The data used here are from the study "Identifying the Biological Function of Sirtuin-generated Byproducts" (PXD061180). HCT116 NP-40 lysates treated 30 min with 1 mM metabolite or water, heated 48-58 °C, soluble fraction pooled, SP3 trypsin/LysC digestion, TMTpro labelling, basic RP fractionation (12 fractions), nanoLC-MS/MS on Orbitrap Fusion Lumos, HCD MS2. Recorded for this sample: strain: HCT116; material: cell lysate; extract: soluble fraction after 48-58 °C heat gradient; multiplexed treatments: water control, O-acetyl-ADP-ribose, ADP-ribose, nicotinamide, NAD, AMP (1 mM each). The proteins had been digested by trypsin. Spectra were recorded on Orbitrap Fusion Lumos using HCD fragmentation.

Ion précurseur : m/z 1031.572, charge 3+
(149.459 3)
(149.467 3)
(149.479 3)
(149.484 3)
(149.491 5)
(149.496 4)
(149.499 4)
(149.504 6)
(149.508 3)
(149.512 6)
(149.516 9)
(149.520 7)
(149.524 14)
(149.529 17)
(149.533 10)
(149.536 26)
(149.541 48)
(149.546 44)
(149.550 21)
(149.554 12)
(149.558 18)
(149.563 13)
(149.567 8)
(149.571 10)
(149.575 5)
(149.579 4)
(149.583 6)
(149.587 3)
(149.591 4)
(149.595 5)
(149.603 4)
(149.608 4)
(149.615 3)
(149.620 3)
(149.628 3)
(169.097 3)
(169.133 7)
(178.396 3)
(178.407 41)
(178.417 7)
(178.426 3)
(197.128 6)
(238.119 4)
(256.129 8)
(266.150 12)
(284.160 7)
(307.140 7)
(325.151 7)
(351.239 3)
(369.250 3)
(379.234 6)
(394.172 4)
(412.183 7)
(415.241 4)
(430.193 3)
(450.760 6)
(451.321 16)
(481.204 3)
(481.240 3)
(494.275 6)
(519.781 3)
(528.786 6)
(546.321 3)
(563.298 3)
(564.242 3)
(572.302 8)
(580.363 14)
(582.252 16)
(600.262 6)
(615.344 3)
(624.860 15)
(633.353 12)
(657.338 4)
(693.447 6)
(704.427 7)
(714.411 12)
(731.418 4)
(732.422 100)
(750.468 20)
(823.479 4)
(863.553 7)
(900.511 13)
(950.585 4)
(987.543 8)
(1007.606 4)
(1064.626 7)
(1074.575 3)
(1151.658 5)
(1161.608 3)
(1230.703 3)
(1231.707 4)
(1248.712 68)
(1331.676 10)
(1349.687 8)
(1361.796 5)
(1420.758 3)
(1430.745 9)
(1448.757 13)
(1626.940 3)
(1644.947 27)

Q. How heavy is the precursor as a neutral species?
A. It comes to 3091.694 Da, via (m/z − 1.00728) × 3.

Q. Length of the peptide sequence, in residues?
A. 27 residues long.

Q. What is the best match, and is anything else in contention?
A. [+304.2071]-PGSSVPASSSSTVPVSLPSGGSLGLEK[+304.2071] (very strong, 99%)

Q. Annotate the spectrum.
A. {"int(PA)": 169.097, "int(VP-CO)": 169.133, "int(VP)": 197.128, "int(PAS-H2O)": 238.119, "int(PAS)": 256.129, "int(SVP-H2O)": 266.150, "int(SVP)": 284.160, "int(PASSS)": 430.193, "y1": 451.321, "b3": 546.321, "y2": 580.363, "b4-H2O": 615.344, "y10²⁺": 624.860, "b4": 633.353, "y3": 693.447, "a5": 704.427, "b5-H2O": 714.411, "b5": 732.422, "y4": 750.468, "y5": 863.553, "b7": 900.511, "y6": 950.585, "b8": 987.543, "y7": 1007.606, "y8": 1064.626, "b9": 1074.575, "y9": 1151.658, "b10": 1161.608, "y10": 1248.712, "b12-H2O": 1331.676, "b12": 1349.687, "y11": 1361.796, "a13": 1420.758, "b13-H2O": 1430.745, "b13": 1448.757, "y14-H2O": 1626.940, "y14": 1644.947}

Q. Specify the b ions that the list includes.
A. b3, b4, b5, b7, b8, b9, b10, b12 and b13.

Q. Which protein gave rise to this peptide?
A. Nuclear pore complex protein Nup153 (NUP153, P49790), residues 821 to 847.

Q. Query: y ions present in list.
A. y1, y2, y3, y4, y5, y6, y7, y8, y9, y10, y11 and y14.

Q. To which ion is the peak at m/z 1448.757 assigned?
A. Peak at m/z 1448.757, assigned b13: the first 13 residues (PGSSVPASSSSTV), charge 1+.